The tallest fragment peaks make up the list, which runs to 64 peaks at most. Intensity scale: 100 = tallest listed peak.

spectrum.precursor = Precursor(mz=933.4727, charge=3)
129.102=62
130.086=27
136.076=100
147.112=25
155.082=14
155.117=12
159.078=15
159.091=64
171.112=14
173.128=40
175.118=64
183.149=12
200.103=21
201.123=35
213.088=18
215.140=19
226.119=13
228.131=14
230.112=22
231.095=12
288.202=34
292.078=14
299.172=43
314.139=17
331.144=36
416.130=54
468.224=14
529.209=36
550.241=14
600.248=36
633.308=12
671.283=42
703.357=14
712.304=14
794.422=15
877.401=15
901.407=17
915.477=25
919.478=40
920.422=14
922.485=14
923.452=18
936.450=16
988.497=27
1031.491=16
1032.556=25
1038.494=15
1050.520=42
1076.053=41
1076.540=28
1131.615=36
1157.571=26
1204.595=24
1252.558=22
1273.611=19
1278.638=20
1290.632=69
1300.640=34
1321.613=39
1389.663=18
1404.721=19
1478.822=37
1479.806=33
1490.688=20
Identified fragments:
  175.118 y1 +R
  288.202 y2 +I
  919.478 y8
  1032.556 y9 +L
  1131.615 y10 +V
  1478.822 y13 +PHL
  1076.053 y19++
  1157.571 y20++ +Y
  200.103 b2 +QA
  299.172 b3 +V
  468.224 b4-NH3
  988.497 b17-NH3++
  136.076 Imm-Y
  159.091 Imm-W
Peptide matches: {"QAVWYPSETEEPHLVLLTSDNTIR": "strong, 90%"}
PTMs: none | Molecular formula: C125H192N32O41 | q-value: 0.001 | Organism: Danio rerio | Observed mass: 2797.396 Da | Residues whose order the peaks leave open: Q1-A2, P6-E11, P12-L14, L17-T22

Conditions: Material from Danio rerio was analysed. Experimental condition: material: regenerating mandible tissue. Protease: trypsin. Acquisition was done on Q Exactive HF. Peaks come from MaxQuant's processed lists, in which most multiply charged fragments are given as 1+.